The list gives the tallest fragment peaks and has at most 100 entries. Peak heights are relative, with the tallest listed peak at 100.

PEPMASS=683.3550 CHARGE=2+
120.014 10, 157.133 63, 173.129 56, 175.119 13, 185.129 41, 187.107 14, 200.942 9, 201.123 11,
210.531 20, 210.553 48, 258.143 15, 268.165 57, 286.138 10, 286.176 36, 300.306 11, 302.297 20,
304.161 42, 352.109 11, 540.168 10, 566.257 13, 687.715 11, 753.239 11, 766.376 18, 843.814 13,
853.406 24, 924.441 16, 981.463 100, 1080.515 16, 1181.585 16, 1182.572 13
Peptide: AITVGASTVFDER, confident
Calculated monoisotopic mass: 1364.6936 Da | Explained intensity: 69% | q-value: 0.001 | Protein: Serine protease (G6F51_001792, A0A9P6YL81) | Residues: 325-337 | Taxon: Rhizopus oryzae
Annotation:
157.13	a2
173.13	internal TV-CO
175.12	y1
185.13	b2
201.12	internal TV
258.14	internal TVG
268.17	b3-H2O
286.18	b3
304.16	y2
566.26	y4
766.38	y6
853.41	y7
924.44	y8
981.46	y9
1181.59	y11

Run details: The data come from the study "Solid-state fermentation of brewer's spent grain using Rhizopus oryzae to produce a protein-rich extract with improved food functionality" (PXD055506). Species in the dataset: Hordeum vulgare and Rhizopus arrhizus. Experimental condition: treatment: solid-state fermentation with Rhizopus oryzae; material: brewer's spent grain. The sample was digested using trypsin. Fragmentation by HCD; spectra measured on Q Exactive HF.